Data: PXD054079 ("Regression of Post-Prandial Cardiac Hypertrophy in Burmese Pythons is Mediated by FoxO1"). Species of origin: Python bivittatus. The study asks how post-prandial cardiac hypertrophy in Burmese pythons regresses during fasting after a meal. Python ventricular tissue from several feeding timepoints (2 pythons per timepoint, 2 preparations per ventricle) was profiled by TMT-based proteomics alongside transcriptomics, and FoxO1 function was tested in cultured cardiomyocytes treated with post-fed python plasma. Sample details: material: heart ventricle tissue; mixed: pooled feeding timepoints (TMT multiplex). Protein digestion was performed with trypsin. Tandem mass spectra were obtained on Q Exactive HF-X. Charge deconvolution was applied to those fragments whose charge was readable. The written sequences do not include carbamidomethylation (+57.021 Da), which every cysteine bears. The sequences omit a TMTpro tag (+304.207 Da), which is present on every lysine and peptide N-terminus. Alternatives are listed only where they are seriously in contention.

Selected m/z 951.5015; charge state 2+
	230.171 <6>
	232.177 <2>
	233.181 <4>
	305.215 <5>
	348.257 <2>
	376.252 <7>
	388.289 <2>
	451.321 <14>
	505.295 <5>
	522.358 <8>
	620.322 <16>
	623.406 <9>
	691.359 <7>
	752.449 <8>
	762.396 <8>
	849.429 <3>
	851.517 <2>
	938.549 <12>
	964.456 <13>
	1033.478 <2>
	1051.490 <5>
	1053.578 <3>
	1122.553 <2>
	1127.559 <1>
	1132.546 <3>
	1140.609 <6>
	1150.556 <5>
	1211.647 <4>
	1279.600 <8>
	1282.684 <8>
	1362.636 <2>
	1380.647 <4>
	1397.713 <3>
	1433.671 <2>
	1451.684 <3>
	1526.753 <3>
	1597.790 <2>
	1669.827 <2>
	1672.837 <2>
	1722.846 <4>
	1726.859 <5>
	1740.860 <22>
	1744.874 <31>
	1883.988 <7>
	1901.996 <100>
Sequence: AEDAASDSVETAK
Match confidence: 99%
Modified residues: only the fixed ones
Monoisotopic mass: 1900.9875 Da
Bonds covered: 12 of 12
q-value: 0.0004
From protein: Nucleosome assembly protein 1-like 4 isoform X1 (NAP1L4, A0A9F2QX89)
Taxon: Python bivittatus
Measured neutral mass: 1900.988 Da
Order taken from the database: none
Fragment matches:
| m/z | ion |
|---|---|
| 305.215 | cleaved tag |
| 348.257 | a1 |
| 376.252 | b1 |
| 451.321 | y1 |
| 505.295 | b2 |
| 522.358 | y2 |
| 620.322 | b3 |
| 623.406 | y3 |
| 691.359 | b4 |
| 752.449 | y4 |
| 762.396 | b5 |
| 849.429 | b6 |
| 851.517 | y5 |
| 938.549 | y6 |
| 964.456 | b7 |
| 1033.478 | b8-H2O |
| 1051.490 | b8 |
| 1053.578 | y7 |
| 1132.546 | b9-H2O |
| 1140.609 | y8 |
| 1150.556 | b9 |
| 1211.647 | y9 |
| 1279.600 | b10 |
| 1282.684 | y10 |
| 1362.636 | b11-H2O |
| 1380.647 | b11 |
| 1397.713 | y11 |
| 1433.671 | b12-H2O |
| 1451.684 | b12 |
| 1526.753 | y12 |
| 1901.996 | prec |